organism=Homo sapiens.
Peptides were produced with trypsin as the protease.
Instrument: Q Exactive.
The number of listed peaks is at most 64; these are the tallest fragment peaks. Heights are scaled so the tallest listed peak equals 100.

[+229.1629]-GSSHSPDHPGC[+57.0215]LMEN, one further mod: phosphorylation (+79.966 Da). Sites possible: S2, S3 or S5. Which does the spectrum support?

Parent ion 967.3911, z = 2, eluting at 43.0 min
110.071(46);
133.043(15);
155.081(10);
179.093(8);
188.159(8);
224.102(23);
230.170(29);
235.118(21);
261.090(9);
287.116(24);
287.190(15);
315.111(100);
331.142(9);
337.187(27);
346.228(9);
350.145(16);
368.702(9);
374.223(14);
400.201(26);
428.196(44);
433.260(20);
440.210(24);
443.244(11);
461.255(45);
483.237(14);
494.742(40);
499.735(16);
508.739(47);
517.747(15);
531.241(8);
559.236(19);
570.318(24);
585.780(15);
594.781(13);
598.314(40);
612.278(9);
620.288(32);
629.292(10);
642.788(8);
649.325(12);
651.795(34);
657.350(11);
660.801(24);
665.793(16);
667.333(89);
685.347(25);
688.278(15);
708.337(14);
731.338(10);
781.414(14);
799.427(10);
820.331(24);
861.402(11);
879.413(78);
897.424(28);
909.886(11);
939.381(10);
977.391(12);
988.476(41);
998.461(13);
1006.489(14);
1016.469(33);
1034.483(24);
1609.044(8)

The site is S5, and the peptide is written [+229.1629]-GSSHS[+79.9663]PDHPGC[+57.0215]LMEN. Putting the modification on S5 matches b3 at 461.255 and b4 at 598.314; putting it on S3 does not. With the modification on S5 there is a fit to b2 at 374.223, b3 at 461.255 and b4 at 598.314; with it on S2 there is not.

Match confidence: near certain, 99%
Labelled peaks:
315.111 → PGC[+57.0215] internal
667.333 → b5-H3PO4
879.413 → b7-H3PO4
508.739 → b8-H3PO4²⁺
110.071 → H immonium
461.255 → b3
428.196 → PGC[+57.0215]L internal
598.314 → b4
1016.469 → b8-H3PO4
230.170 → cleaved tag
820.331 → y7
440.210 → b7-H3PO4²⁺
570.318 → a4
433.260 → a3
559.236 → PGC[+57.0215]LM internal
665.793 → b11-H3PO4²⁺
350.145 → PDH internal
133.043 → C(cam) immonium
688.278 → y12-H3PO4²⁺
585.780 → b10-H3PO4²⁺
287.190 → b1
374.223 → b2
977.391 → b7
443.244 → b3-H2O
939.381 → y8-H2O
331.142 → GC[+57.0215]L internal
346.228 → a2